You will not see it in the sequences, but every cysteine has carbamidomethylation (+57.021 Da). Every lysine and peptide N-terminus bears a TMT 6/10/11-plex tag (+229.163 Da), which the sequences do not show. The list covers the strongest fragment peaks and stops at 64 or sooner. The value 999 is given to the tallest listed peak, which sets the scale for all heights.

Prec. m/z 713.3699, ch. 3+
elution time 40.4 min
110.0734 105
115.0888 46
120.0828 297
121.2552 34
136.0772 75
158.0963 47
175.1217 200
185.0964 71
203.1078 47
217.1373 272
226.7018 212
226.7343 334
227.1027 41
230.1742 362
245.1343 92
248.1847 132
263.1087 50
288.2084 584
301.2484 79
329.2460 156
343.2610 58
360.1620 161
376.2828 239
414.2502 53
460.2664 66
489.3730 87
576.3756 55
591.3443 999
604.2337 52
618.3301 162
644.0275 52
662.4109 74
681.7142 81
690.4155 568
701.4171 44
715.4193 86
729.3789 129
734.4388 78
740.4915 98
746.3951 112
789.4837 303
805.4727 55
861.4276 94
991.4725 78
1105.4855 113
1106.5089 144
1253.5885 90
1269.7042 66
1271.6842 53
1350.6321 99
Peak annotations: y1 (175.1217), y2 (288.2084), y4 (460.2664), y6 (618.3301), y7 (746.3951), y8 (861.4276), y10 (1105.4855), b1 (329.2460), b3 (591.3443), b4 (690.4155), b5 (789.4837), y1-NH3 (158.0963), y7-NH3 (729.3789), a1 (301.2484), a4 (662.4109), internal PF-CO (217.1373), internal PF (245.1343), internal FD (263.1087), internal PFD (360.1620), internal PFDED (604.2337), imm. F (120.0828), tag ion (230.1742)
Sequence: VFDVVPFDEDQGTGDLR [secure, 99%]
Modified residues: only the fixed ones
Molecular formula: C92[13C]4H145N22[15N]O32
Calculated monoisotopic mass: 2137.0531 Da
Mass error: +16.3 ppm
Explained intensity: 66%
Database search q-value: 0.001
Residues whose order the peaks leave open: F2-D3, P6-F7, D8-E9, G12-T13, G14-D15

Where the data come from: The sample was obtained from Arabidopsis thaliana. Recorded for this sample: material: whole seedlings. Protein digestion was performed with trypsin. Run on Q Exactive, fragmented with HCD.